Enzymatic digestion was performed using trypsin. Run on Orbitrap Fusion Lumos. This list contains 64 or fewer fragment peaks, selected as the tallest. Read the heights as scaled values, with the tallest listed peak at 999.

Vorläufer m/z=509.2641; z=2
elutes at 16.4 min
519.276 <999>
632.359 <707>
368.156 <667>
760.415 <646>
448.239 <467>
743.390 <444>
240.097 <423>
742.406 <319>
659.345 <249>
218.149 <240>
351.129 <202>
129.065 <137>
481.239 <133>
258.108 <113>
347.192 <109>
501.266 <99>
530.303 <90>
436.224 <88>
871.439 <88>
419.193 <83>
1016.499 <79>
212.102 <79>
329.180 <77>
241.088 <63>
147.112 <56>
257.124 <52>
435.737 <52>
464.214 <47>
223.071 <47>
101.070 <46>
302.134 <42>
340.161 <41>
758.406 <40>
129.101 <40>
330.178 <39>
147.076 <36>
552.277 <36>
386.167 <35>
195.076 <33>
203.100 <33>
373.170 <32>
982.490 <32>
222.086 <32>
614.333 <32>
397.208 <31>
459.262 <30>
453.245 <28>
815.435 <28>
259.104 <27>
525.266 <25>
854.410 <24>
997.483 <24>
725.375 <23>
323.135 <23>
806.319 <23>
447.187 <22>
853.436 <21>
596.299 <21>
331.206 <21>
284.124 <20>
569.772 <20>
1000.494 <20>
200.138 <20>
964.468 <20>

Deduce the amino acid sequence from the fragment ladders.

The neutral mass of the precursor (m/z 509.2641, 2+) is 1016.514 Da.

y-ion series, C-terminus onward, starting at 19.018 (water plus a proton):
y1 147.112: +128.094 = K
y2 218.149: +71.037 = A
y3 347.192: +129.043 = E
y4 448.239: +101.047 = T
y5 519.276: +71.037 = A
y6 632.359: +113.083 = L/I
y7 760.415: +128.056 = Q
Remainder from the last y ion to MH+: 257.11 = possibly A + W, or E + Q

b series, N-terminal residue first, counted from a proton (1.007):
b2 258.108: +257.101 = possibly A + W, or C(+57.02) + P, or E + Q
b3 386.167: +128.059 = Q

From these steps alone: [257.101]QLATEAK. Mass does not tell L from I, so L stands for either.

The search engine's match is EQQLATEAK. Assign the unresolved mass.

EQ weighs 257.101, for the gap of 257.101.
Calculated mass 1016.514 Da; observed 1016.514 Da.

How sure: 99%
Peak annotations: y1 147.112, y2 218.149, y3 347.192, y4 448.239, y5 519.276, y6 632.359, y7 760.415, b2 258.108, b3 386.167, y1-H2O 129.101, y2-H2O 200.138, y3-H2O 329.180, y5-H2O 501.266, y7-H2O 742.406, y7-NH3 743.390, y8-H2O++ 435.737, y8-NH3++ 436.224, b2-H2O 240.097, b3-H2O 368.156, b4-H2O 481.239, b5-H2O 552.277, int. QQ 257.124, int. ATE-H2O 284.124, int. ATE 302.134, int. ATEA 373.170, Imm-Q 101.070